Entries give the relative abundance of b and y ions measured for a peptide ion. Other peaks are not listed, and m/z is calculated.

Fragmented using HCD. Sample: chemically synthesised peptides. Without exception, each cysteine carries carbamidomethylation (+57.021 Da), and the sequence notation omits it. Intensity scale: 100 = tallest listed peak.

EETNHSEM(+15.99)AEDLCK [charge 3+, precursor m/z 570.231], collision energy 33
(147.113) 34 <y1>
(259.092) 13 <b2>
(307.143) 89 <y2>
(368.171) 4 <y6²⁺>
(414.162) 3 <b7²⁺>
(420.228) 51 <y3>
(441.688) 10 <y7²⁺>
(474.183) 1 <b4>
(487.680) 2 <b8²⁺>
(535.254) 100 <y4>
(611.242) 5 <b5>
(618.255) 26 <y10²⁺>
(645.233) 3 <b11²⁺>
(664.297) 76 <y5>
(675.277) 12 <y11²⁺>
(698.274) 5 <b6>
(725.800) 36 <y12²⁺>
(735.334) 96 <y6>
(790.322) 8 <y13²⁺>
(827.317) 5 <b7>
(882.370) 14 <y7>
(974.352) 2 <b8>
(1011.412) 5 <y8>
(1045.389) 2 <b9>
(1098.444) 10 <y9>
(1235.503) 3 <y10>

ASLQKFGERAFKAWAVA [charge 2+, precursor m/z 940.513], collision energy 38
(159.076) 73 <b2>
(189.123) 38 <y2>
(272.160) 33 <b3>
(400.219) 54 <b4>
(509.277) 24 <b9²⁺>
(618.330) 22 <b11²⁺>
(675.382) 43 <b6>
(682.378) 71 <b12²⁺>
(717.896) 62 <b13²⁺>
(732.404) 21 <b7>
(810.936) 29 <b14²⁺>
(846.454) 55 <b15²⁺>
(1017.548) 88 <b9>
(1019.578) 23 <y9>
(1088.585) 52 <b10>
(1148.621) 20 <y10>
(1205.643) 78 <y11>
(1235.653) 67 <b11>
(1352.711) 100 <y12>
(1363.748) 87 <b12>
(1434.785) 48 <b13>
(1480.806) 54 <y13>

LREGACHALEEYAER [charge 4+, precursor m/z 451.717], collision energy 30
(175.119) 31 <y1>
(188.103) 5 <y3²⁺>
(269.635) 9 <y4²⁺>
(304.162) 34 <y2>
(375.199) 99 <y3>
(412.695) 57 <b7²⁺>
(448.214) 100 <b8²⁺>
(456.257) 1 <b4>
(504.756) 42 <b9²⁺>
(527.294) 2 <b5>
(538.262) 36 <y4>
(569.277) 62 <b10²⁺>
(633.798) 45 <b11²⁺>
(667.305) 7 <y5>
(687.324) 11 <b6>
(715.330) 2 <b12²⁺>
(824.383) 8 <b7>
(895.420) 7 <b8>

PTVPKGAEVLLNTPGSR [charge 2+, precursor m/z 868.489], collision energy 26
(175.119) 9 <y1>
(199.108) 34 <b2>
(298.176) 19 <b3>
(416.225) 27 <y4>
(517.273) 12 <y5>
(523.324) 13 <b5>
(631.316) 13 <y6>
(719.904) 100 <y14²⁺>
(744.400) 18 <y7>
(769.438) 11 <y15²⁺>
(780.425) 16 <b8>
(781.433) 7 <b16²⁺>
(857.484) 18 <y8>
(879.493) 9 <b9>
(956.552) 19 <y9>
(1085.595) 13 <y10>
(1156.632) 11 <y11>
(1213.654) 42 <y12>
(1341.749) 11 <y13>
(1438.801) 37 <y14>

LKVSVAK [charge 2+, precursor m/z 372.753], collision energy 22
(147.113) 13 <y1>
(242.186) 13 <b2>
(252.163) 1 <y5²⁺>
(503.319) 100 <y5>
(598.392) 8 <b6>

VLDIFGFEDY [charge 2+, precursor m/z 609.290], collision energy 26
(182.081) 100 <y1>
(213.160) 16 <b2>
(297.108) 70 <y2>
(328.187) 47 <b3>
(426.151) 15 <y3>
(441.271) 16 <b4>
(573.219) 5 <y4>
(588.339) 15 <b5>
(630.241) 10 <y5>
(645.361) 9 <b6>
(777.309) 20 <y6>
(792.429) 17 <b7>
(921.472) 12 <b8>
(1036.499) 16 <b9>

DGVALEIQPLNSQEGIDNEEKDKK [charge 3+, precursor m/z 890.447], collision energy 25
(147.113) 2 <y1>
(173.056) 2 <b2>
(272.124) 23 <b3>
(275.208) 7 <y2>
(343.161) 20 <b4>
(456.245) 9 <b5>
(585.288) 13 <b6>
(588.299) 2 <y10²⁺>
(698.372) 6 <b7>
(817.387) 3 <y14²⁺>
(873.929) 3 <y15²⁺>
(890.458) 100 <y7>
(922.455) 30 <y16²⁺>
(986.485) 10 <y17²⁺>
(1043.027) 14 <y18²⁺>
(1107.548) 11 <y19²⁺>
(1164.090) 9 <y20²⁺>
(1199.608) 4 <y21²⁺>

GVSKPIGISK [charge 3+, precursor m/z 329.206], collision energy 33
(147.113) 24 <y1>
(157.097) 18 <b2>
(234.145) 67 <y2>
(244.129) 3 <b3>
(307.697) 15 <y6²⁺>
(347.229) 9 <y3>
(371.745) 2 <y7²⁺>
(404.250) 67 <y4>
(469.277) 6 <b5>
(517.334) 24 <y5>
(614.387) 100 <y6>

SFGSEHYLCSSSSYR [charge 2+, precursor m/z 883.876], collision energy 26
(508.204) 12 <b5>
(599.278) 15 <y5>
(630.277) 51 <y10²⁺>
(645.263) 49 <b6>
(686.310) 33 <y6>
(694.799) 11 <y11²⁺>
(738.315) 18 <y12²⁺>
(766.825) 83 <y13²⁺>
(808.326) 46 <b7>
(840.360) 10 <y14²⁺>
(846.341) 52 <y7>
(921.410) 22 <b8>
(959.425) 100 <y8>
(1081.441) 17 <b9>
(1122.488) 96 <y9>
(1259.547) 46 <y10>
(1532.643) 13 <y13>

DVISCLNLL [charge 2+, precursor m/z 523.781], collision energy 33
(132.102) 100 <y1>
(215.103) 61 <b2>
(245.186) 12 <y2>
(719.376) 8 <y6>
(802.376) 65 <b7>
(832.460) 78 <y7>
(915.460) 11 <b8>

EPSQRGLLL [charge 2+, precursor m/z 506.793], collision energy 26
(132.102) 91 <y1>
(227.103) 2 <b2>
(245.186) 100 <y2>
(393.745) 7 <y7²⁺>
(441.246) 19 <b8²⁺>
(442.272) 22 <y8²⁺>
(571.393) 12 <y5>
(699.451) 7 <y6>
(768.400) 15 <b7>
(786.483) 27 <y7>
(881.484) 12 <b8>
(883.536) 2 <y8>

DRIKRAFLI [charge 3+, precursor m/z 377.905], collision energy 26
(132.102) 26 <y1>
(245.186) 2 <y2>
(272.135) 1 <b2>
(335.211) 2 <b5²⁺>
(370.730) 4 <b6²⁺>
(444.264) 35 <b7²⁺>
(500.806) 100 <b8²⁺>
(619.393) 1 <y5>
(887.521) 1 <b7>